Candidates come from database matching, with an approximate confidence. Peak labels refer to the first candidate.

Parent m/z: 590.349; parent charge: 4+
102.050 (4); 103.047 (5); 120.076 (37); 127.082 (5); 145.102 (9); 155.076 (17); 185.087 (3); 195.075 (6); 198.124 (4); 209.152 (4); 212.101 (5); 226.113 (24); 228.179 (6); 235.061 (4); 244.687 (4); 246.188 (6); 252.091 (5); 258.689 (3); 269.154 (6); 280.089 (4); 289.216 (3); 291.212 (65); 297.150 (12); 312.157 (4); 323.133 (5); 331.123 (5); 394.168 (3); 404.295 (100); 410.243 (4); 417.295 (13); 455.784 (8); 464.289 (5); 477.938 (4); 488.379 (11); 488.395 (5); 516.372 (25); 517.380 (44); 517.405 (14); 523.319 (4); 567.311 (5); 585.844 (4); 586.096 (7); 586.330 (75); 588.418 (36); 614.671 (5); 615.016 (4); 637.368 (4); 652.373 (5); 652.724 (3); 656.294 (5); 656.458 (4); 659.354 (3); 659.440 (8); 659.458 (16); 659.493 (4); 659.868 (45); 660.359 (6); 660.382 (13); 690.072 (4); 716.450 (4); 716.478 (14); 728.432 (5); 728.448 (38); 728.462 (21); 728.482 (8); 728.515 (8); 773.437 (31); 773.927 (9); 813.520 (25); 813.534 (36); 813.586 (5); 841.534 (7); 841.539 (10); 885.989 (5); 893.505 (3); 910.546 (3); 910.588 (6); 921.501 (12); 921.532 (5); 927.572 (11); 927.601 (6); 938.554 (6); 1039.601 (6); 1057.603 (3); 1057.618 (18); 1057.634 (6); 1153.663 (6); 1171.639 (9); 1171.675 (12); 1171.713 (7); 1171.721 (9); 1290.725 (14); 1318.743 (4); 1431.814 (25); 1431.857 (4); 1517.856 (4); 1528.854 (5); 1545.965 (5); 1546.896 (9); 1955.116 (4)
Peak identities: 291.212 [y(1)], 404.295 [y(2)], 517.380 [y(3)], 588.418 [y(4)], 659.458 [y(5)], 716.478 [y(6)], 813.534 [y(7)], 927.572 [y(8)], 464.289 [y(8)^2+], 1517.856 [y(13)], 516.372 [b(2)], 258.689 [b(2)^2+], 728.448 [b(4)], 841.539 [b(5)], 1057.618 [b(7)], 1171.639 [b(8)], 586.330 [b(8)^2+], 1318.743 [b(9)], 659.868 [b(9)^2+], 1431.814 [b(10)], 773.437 [b(11)^2+], 885.989 [b(14)^2+], 921.501 [b(15)^2+], 1955.116 [b(16)], 910.546 [b(6)-18], 455.784 [b(6)-18^2+], 1039.601 [b(7)-18], 1153.663 [b(8)-18], 1528.854 [b(11)-17], 488.379 [a(2)], 1290.725 [a(9)], 585.844 [prec-18^4+], 586.096 [prec-17^4+], 212.101 [internal NP], 312.157 [internal VPD], 331.123 [internal SEN]
First choice: (itraq4)-K(itraq4)VPDLSENFINPGAALLK(itraq4) - firm
Mods: an iTRAQ 4-plex tag on the N-terminus, an iTRAQ 4-plex tag on K1 and an iTRAQ 4-plex tag on K18; Chemical formula: C100[13C]9H180N25[15N]3O29; Calculated monoisotopic mass: 2357.3684 Da; Cleavages seen: 14 of 17; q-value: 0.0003; Order not shown by the fragments: K1-V2, P3-D4, S6-E7

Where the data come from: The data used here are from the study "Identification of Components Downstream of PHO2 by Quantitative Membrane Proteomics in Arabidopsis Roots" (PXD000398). The sample under study is from Arabidopsis thaliana. Digestion enzyme: trypsin. The mass spectrometer was TripleTOF 5600.